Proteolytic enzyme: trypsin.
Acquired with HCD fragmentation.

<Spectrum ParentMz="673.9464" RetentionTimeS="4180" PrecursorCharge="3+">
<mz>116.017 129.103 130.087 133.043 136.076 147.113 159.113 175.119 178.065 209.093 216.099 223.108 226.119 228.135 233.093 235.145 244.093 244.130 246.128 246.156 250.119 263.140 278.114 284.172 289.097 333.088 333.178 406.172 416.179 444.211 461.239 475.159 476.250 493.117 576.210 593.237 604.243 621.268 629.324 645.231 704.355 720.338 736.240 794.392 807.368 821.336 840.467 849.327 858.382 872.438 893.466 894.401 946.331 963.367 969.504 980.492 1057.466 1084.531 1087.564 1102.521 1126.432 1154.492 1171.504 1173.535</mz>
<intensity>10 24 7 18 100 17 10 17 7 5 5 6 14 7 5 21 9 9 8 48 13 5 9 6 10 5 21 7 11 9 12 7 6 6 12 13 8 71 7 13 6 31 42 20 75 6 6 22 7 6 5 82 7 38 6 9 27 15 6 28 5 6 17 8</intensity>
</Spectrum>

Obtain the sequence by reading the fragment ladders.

The precursor appears at m/z 673.9464 with charge 3+; its neutral mass is 2018.817 Da.

y-ion series, C-terminus onward, starting at 19.018 (water plus a proton):
y1 147.113: +128.095 = K
y? 333.178: +186.065 = a gap that could be W, or A + D, or E + G
y? 461.239: +128.061 = Q
y? 621.268: +160.029 = C(+57.02)
y? 720.338: +99.070 = V
y? 807.368: +87.030 = S
y? 894.401: +87.033 = S
y? 1057.466: +163.065 = Y
y? 1171.504: +114.038 = N
Delta mass, final y ion to intact peptide (MH+): 848.32 = a gap that this step does not resolve

b-ion ladder, read starting at the N-terminus, from a single proton (1.007):
b2 244.130: +243.123 = a gap that could be D + K, or R + S
b4 416.179: +172.049 = a gap that could be D + G
b5 576.210: +160.031 = C(+57.02)
b6 736.240: +160.030 = C(+57.02)
b7 849.327: +113.087 = L/I
b8 963.367: +114.040 = N
b9 1126.432: +163.065 = Y

Result: [243.123][172.049]C(+57.02)C(+57.02)LNYSSVC(+57.02)Q[186.065]K, incomplete where a mass is shown. Each L may be isoleucine.

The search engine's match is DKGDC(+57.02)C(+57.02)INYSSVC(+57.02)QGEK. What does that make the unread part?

- DK: calculated 243.122, observed 243.123
- GD: calculated 172.048, observed 172.049
- GE: calculated 186.064, observed 186.065
Calculated mass 2018.813 Da; observed 2018.817 Da.

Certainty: 99%
Peak identities: 129.103: y(1)-H2O; 130.087: y(1)-NH3; 133.043: imm C(cam); 136.076: imm Y; 147.113: y(1); 226.119: b(2)-H2O; 228.135: int. IN; 244.130: b(2); 250.119: int. NY-CO; 278.114: int. NY; 289.097: int. C(+57.02)Q; 333.088: int. GDC(+57.02); 333.178: y(3); 416.179: b(4); 444.211: y(4)-NH3; 461.239: y(4); 475.159: int. C(+57.02)QGE; 493.117: int. GDC(+57.02)C(+57.02); 576.210: b(5); 604.243: y(5)-NH3; 621.268: y(5); 720.338: y(6); 736.240: b(6); 807.368: y(7); 821.336: a(7); 849.327: b(7); 894.401: y(8); 963.367: b(8); 1057.466: y(9); 1126.432: b(9); 1171.504: y(10)